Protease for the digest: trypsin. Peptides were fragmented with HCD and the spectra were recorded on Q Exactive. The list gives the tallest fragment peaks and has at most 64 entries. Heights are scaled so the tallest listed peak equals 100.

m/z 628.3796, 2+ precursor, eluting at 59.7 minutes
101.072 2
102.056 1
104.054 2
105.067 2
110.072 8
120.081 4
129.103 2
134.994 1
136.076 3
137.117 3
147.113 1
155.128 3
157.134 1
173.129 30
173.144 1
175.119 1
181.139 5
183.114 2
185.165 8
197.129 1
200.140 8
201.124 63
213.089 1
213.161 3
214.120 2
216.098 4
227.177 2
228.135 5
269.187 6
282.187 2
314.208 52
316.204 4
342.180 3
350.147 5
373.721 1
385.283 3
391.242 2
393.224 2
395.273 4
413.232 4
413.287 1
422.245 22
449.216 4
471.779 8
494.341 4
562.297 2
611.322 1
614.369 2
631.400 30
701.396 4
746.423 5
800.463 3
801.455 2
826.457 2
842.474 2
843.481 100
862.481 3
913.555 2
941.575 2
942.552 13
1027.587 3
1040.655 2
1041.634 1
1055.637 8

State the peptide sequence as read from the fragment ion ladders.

Neutral mass 1254.745 Da (precursor m/z 628.3796, 2+).

y ladder (C-terminus first), start = water + proton (19.018):
y1 181.139: +162.121 = R(+6.02)
y2 282.187: +101.048 = T
y3 395.273: +113.086 = L/I
y4 494.341: +99.068 = V
y5 631.400: +137.059 = H
y6 746.423: +115.023 = D
y7 843.481: +97.058 = P
y8 942.552: +99.071 = V
y9 1055.637: +113.085 = L/I
From the final y ion to the whole peptide (MH+): 200.11 = a gap consistent with L/I + S, or T + V

b series, read from the N-terminus, starting from a proton (1.007):
b2 201.124: +200.117 = a gap consistent with L/I + S, or T + V
b3 314.208: +113.084 = L/I

Combined: <gap 200.117>LVPDHVLTR[+6.0201]. These steps give only the mass of each gap. L = Leu or Ile.

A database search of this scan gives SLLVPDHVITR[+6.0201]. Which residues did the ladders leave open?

Gap 200.117 -> SL (200.116)
The whole peptide comes to 1254.739 Da, against 1254.745 measured.

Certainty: 0.99
Assignments: 110.072 is imm. H | 173.129 is a2 | 181.139 is y1 | 183.114 is b2-H2O | 185.165 is internal-LV-CO | 197.129 is internal-VP | 201.124 is b2 | 213.089 is internal-PD | 213.161 is internal-LV | 227.177 is internal-LL | 282.187 is y2 | 314.208 is b3 | 316.204 is y5 2+ | 350.147 is internal-PDH | 373.721 is y6 2+ | 395.273 is y3 | 422.245 is y7 2+ | 449.216 is internal-VPDH | 471.779 is y8 2+ | 494.341 is y4 | 562.297 is internal-PDHVI | 614.369 is y5-NH3 | 631.400 is y5 | 746.423 is y6 | 826.457 is y7-NH3 | 843.481 is y7 | 942.552 is y8 | 1055.637 is y9